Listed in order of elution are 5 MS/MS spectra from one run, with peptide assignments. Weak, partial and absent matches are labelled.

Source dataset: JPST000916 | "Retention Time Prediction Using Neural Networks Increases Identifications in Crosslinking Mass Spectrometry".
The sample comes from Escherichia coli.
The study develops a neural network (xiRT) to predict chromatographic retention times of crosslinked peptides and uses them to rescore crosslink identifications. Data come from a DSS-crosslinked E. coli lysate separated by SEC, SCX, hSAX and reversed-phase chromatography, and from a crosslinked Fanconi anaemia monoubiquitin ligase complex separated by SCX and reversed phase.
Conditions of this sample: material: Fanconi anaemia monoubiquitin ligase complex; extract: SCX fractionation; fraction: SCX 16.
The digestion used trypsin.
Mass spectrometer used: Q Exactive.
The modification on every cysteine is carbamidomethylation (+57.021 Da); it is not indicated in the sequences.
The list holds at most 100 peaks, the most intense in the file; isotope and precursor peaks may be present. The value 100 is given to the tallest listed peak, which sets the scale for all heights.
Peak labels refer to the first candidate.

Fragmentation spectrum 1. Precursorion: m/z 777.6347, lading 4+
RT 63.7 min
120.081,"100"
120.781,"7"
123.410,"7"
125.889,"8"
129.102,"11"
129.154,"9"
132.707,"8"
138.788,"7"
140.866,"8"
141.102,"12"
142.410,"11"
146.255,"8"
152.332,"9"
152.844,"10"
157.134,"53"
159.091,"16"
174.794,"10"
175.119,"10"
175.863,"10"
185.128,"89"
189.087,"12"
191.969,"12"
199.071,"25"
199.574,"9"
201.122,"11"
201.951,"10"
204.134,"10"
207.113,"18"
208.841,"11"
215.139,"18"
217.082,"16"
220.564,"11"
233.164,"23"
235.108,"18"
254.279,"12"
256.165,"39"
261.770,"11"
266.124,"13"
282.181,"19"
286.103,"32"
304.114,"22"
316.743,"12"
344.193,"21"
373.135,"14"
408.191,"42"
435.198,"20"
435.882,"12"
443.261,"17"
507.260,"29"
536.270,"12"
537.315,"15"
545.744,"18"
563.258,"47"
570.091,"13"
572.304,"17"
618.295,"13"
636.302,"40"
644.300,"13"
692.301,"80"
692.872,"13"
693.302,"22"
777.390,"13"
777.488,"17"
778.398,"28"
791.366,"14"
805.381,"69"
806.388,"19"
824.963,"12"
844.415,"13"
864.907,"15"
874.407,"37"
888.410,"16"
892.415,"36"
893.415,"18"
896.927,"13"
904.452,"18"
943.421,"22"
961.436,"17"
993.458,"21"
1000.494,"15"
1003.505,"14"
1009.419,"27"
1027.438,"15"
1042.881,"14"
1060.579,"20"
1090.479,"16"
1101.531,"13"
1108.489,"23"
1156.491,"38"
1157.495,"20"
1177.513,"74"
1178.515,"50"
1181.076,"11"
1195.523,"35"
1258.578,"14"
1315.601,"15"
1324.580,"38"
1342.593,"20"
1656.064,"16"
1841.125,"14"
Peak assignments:
m/z 204.134: y2 +GK
m/z 408.191: y4 +GM[Oxidation]
m/z 507.260: y5 +V
m/z 636.302: y6 +E
m/z 993.458: y9 +DEL
m/z 185.128: b2 +LA
m/z 256.165: b3 +A
m/z 129.102: y1-H2O
m/z 344.193: y4-CH4SO
m/z 443.261: y5-CH4SO
m/z 572.304: y6-CH4SO
m/z 618.295: y6-H2O
m/z 1000.494: y10-CH4SO
m/z 157.134: a2
m/z 159.091: imm. W
Ranked matches:
1) LAAITDWTAENVHHAIQATADELEVGM[Oxidation]GK, 90%
Mods: oxidation on M27
Stretches of unproven order: L1-A2, I4-A20, D21-L23, G26-M27, G28-K29

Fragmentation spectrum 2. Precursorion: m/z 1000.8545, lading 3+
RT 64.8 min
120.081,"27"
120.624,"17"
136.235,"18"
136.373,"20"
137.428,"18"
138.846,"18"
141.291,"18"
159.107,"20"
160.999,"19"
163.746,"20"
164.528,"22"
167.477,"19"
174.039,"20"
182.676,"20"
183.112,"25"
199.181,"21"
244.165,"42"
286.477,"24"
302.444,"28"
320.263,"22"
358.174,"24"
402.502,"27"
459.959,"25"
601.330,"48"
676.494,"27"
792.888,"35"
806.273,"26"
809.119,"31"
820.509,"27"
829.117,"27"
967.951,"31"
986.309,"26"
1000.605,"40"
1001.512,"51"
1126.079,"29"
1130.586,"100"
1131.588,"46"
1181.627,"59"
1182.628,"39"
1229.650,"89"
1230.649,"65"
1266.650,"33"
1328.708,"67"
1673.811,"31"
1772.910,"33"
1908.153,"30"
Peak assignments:
m/z 244.165: y2 +PK
m/z 601.330: y5 +KDN
m/z 1130.586: y9
m/z 1229.650: y10 +V
m/z 1181.627: b11
m/z 1328.708: b12 +F
m/z 792.888: b15-NH3²⁺
m/z 358.174: internal KDN
m/z 120.081: imm. F
m/z 1131.588: y9 iso1
m/z 1182.628: b11 iso1
m/z 1230.649: y10 iso1
Ranked matches:
1) LDLQNGRIDGVFGDTAVVTEWLKDNPK, 60%

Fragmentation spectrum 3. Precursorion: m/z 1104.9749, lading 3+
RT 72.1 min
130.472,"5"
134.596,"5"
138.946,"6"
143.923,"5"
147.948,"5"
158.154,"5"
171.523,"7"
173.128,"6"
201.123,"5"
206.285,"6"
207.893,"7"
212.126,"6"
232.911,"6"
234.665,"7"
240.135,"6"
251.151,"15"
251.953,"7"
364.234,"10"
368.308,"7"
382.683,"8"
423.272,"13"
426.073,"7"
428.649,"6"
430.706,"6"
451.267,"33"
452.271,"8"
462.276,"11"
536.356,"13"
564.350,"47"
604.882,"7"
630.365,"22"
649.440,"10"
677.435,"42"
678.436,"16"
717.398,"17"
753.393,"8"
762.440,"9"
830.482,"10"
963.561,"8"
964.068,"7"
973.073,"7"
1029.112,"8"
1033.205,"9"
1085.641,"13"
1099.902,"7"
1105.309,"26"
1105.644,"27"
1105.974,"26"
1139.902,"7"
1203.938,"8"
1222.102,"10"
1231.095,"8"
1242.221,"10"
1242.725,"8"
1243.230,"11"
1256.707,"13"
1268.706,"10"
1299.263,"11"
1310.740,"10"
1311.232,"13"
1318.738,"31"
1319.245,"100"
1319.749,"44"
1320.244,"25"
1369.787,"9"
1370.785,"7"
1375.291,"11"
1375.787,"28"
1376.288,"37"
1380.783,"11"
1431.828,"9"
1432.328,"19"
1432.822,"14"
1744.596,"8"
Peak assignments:
m/z 462.276: y4
m/z 630.365: y6 +PA
m/z 717.398: y7 +S
m/z 830.482: y8 +L
m/z 1085.641: y11 +GVV
m/z 1256.707: y13 +GN
m/z 1369.787: y14 +I
m/z 1318.738: y26²⁺
m/z 1375.291: y27²⁺ +I
m/z 1431.828: y28²⁺ +L
m/z 201.123: b2 +TV
m/z 451.267: b4 +LH
m/z 564.350: b5 +L
m/z 677.435: b6 +I
m/z 1029.112: b19²⁺
m/z 1242.221: b24²⁺
m/z 963.561: b18-H2O²⁺
m/z 173.128: a2
m/z 423.272: a4
m/z 536.356: a5
m/z 649.440: a6
m/z 240.135: internal PAA
m/z 251.151: internal LH
m/z 364.234: internal LHL
m/z 452.271: b4 iso1
m/z 678.436: b6 iso1
m/z 964.068: b18-H2O²⁺ iso1
m/z 1242.725: b24²⁺ iso1
m/z 1243.230: b24²⁺ iso2
m/z 1370.785: y14 iso1
m/z 1375.787: y27²⁺ iso1
m/z 1376.288: y27²⁺ iso2
m/z 1432.328: y28²⁺ iso1
m/z 1432.822: y28²⁺ iso2
Ranked matches:
1) TVLHLIPSGILRENVTSIIGNGVVLSPAALMK, 90%
Mods: none
Stretches of unproven order: T1-V2, L3-H4, P7-I18, G20-N21, G22-V24, P27-A28, A29-K32

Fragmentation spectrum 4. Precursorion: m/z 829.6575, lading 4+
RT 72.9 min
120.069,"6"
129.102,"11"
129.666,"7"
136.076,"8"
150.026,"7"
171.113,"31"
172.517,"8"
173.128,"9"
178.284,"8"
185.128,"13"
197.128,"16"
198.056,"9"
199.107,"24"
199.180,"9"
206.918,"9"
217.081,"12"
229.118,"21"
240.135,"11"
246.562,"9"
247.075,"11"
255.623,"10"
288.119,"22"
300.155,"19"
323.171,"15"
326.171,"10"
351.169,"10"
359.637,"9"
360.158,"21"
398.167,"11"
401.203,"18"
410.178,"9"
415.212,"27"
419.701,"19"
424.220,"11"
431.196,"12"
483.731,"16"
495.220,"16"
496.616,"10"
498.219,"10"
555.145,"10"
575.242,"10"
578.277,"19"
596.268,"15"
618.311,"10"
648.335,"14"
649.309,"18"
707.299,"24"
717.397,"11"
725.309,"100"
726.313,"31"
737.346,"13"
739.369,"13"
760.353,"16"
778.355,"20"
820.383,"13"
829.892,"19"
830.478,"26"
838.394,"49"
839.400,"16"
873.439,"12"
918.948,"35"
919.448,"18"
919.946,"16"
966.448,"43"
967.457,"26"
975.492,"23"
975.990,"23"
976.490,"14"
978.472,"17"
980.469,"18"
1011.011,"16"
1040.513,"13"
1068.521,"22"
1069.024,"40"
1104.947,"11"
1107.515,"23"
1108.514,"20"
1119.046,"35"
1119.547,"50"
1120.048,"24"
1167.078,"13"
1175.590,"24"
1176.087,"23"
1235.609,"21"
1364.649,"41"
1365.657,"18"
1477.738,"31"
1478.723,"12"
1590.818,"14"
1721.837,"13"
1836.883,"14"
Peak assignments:
m/z 415.212: y3 +HMK
m/z 578.277: y4 +Y
m/z 649.309: y5 +A
m/z 778.355: y6 +E
m/z 978.472: y8 +TV
m/z 1107.515: y9 +E
m/z 1235.609: y10 +K
m/z 618.311: y10²⁺
m/z 1364.649: y11 +E
m/z 1477.738: y12 +I
m/z 739.369: y12²⁺
m/z 1590.818: y13 +L
m/z 1836.883: y15 +DM
m/z 918.948: y15²⁺
m/z 975.492: y16²⁺ +I
m/z 1011.011: y17²⁺ +A
m/z 1068.521: y18²⁺ +D
m/z 1119.046: y19²⁺ +T
m/z 1175.590: y20²⁺ +L
m/z 199.107: b2 +TP
m/z 424.220: b5 +PGA
m/z 596.268: b7 +GD
m/z 725.309: b8 +E
m/z 838.394: b9 +I
m/z 966.448: b10 +Q
m/z 129.102: y1-H2O
m/z 760.353: y6-H2O
m/z 1167.078: y20-NH3²⁺
m/z 707.299: b8-H2O
m/z 820.383: b9-H2O
m/z 171.113: a2
m/z 185.128: internal AI
m/z 217.081: internal TD
m/z 229.118: internal ID
m/z 247.075: internal DM
m/z 288.119: internal TDA
m/z 300.155: internal DAI
m/z 323.171: internal PPGA
m/z 360.158: internal IDM
m/z 398.167: internal PGAGD
m/z 401.203: internal LTDA
m/z 431.196: internal AIDM
m/z 495.220: internal PPGAGD
m/z 136.076: imm. Y
m/z 726.313: b8 iso1
m/z 839.400: b9 iso1
m/z 919.448: y15²⁺ iso1
m/z 919.946: y15²⁺ iso2
m/z 967.457: b10 iso1
m/z 975.990: y16²⁺ iso1
m/z 976.490: y16²⁺ iso2
m/z 1069.024: y18²⁺ iso1
m/z 1108.514: y9 iso1
m/z 1119.547: y19²⁺ iso1
m/z 1120.048: y19²⁺ iso2
m/z 1176.087: y20²⁺ iso1
m/z 1365.657: y11 iso1
Ranked matches:
1) TPPGAGDEIQLTDAIDMLIEKETVEAYHMK, 90%
2) PTPGAGDEIQLTDAIDMLIEKETVEAYHMK, 10%
Two adjacent residues could be the other way round.
Mods: none
Stretches of unproven order: T1-P2, P3-A5, G6-D7, D16-M17, T23-V24, H28-K30

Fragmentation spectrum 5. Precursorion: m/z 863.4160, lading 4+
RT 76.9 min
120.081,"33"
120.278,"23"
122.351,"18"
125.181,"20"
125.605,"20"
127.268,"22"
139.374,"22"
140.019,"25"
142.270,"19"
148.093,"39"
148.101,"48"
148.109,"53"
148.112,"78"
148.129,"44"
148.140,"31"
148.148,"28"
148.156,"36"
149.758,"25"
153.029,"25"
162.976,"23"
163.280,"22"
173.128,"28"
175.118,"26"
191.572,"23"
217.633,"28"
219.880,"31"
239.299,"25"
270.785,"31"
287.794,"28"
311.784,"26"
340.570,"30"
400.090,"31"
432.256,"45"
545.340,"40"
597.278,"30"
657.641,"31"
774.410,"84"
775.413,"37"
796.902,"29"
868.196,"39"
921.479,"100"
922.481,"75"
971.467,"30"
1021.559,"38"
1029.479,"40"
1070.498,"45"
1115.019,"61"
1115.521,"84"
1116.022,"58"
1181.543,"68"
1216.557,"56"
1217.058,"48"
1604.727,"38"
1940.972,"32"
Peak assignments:
m/z 175.118: y1 +R
m/z 432.256: y4 +LGS
m/z 545.340: y5 +I
m/z 774.410: y7 +ND
m/z 921.479: y8 +F
m/z 971.467: b19²⁺
m/z 1115.019: b22²⁺ +DTA
m/z 1070.498: b21-H2O²⁺
m/z 173.128: a2
m/z 120.081: imm. F
m/z 775.413: y7 iso1
m/z 922.481: y8 iso1
m/z 1115.521: b22²⁺ iso1
m/z 1116.022: b22²⁺ iso2
Ranked matches:
1) SLEANNGHDGTWIAHPGLADTAMAVFNDILGSR, 60%